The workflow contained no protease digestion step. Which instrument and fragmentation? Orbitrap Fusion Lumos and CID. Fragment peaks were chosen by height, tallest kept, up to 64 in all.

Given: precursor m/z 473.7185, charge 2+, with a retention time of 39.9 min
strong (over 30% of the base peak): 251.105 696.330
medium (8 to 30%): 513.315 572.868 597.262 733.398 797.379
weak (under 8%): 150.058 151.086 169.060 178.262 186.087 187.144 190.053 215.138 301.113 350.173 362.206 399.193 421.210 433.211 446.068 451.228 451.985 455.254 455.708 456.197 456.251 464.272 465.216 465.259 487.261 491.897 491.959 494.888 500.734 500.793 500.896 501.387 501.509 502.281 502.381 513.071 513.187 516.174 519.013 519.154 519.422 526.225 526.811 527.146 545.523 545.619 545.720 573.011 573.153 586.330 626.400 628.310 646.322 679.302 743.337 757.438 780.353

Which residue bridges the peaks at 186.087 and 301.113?
The residue matching the gap of 115.026 is aspartate (D), residue mass 115.027.

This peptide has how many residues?
Residue count: 9.

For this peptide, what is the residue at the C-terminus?
That is methionine (M).

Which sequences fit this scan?
NADPQAVTM (prob. 99%)

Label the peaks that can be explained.
696.330 b7, 251.105 y2, 797.379 b8, 597.262 b6, 646.322 y6, 350.173 y3, 526.225 b5, 421.210 y4, 150.058 y1, 186.087 b2, 743.337 y7-H2O, 301.113 b3, 679.302 b7-NH3, 628.310 y6-H2O, 780.353 b8-NH3, 169.060 b2-NH3

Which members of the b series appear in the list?
b2, b3, b5, b6, b7 and b8.

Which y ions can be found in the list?
y1, y2, y3, y4 and y6.